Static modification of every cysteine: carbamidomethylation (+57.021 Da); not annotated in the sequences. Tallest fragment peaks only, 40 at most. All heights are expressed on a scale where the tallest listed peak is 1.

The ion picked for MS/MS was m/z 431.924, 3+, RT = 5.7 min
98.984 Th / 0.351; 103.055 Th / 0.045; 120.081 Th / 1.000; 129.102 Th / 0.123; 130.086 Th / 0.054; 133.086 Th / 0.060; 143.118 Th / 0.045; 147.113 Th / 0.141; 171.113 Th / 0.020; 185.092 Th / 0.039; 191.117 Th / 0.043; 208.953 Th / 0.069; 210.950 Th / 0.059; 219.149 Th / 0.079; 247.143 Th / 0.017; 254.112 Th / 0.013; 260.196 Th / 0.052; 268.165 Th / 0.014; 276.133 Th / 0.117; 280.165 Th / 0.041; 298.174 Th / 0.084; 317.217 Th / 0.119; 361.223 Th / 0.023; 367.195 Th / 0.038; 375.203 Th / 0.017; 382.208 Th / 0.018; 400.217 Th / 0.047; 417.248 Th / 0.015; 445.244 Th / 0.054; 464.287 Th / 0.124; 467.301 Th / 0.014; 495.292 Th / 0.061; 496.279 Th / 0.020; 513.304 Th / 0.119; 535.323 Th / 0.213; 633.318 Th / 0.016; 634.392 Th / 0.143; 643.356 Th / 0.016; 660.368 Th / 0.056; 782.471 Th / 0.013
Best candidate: KSPSIFVAFGLK (99%)
Molecular formula: C63H100N14O15
Calculated mass: 1292.7493 Da
Matched intensity: 78%
Backbone bonds with an ion: 8 of 11
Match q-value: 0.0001
Source protein: Isoleucine--tRNA ligase (ileS, P56456)
Residues: 207-218
Species: Helicobacter pylori
Observed mass: 1292.750 Da
Order taken from the database: K1-S4
Ions assigned: 120.081: Imm-F, 129.102: y1-H2O, 130.086: y1-NH3, 143.118: int VA-CO, 147.113: y1, 171.113: int VA, 185.092: int SP, 219.149: int FV-CO, 247.143: int FV, 260.196: y2, 268.165: y5^2, 276.133: int AFG, 280.165: int PSI-H2O, 298.174: int PSI, 317.217: y3, 375.203: int VAFG, 382.208: b4-H2O, 400.217: b4, 445.244: int PSIF, 464.287: y4, 495.292: b5-H2O, 496.279: b5-NH3, 513.304: b5, 535.323: y5, 634.392: y6, 660.368: b6

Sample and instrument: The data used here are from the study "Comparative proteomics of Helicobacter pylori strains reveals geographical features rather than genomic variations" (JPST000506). The study profiles the whole proteomes of 7 Helicobacter pylori strains by LC-MS/MS. It searches the data against a non-redundant tryptic peptide database built from 52 sequenced H. pylori genomes, so that strains without a sequenced genome can also be analysed. Strains are clustered by proteome profile and compared with genome-based clustering, and phosphorylation sites are identified. Conditions of this sample: organism: Helicobacter pylori. The protease used was trypsin.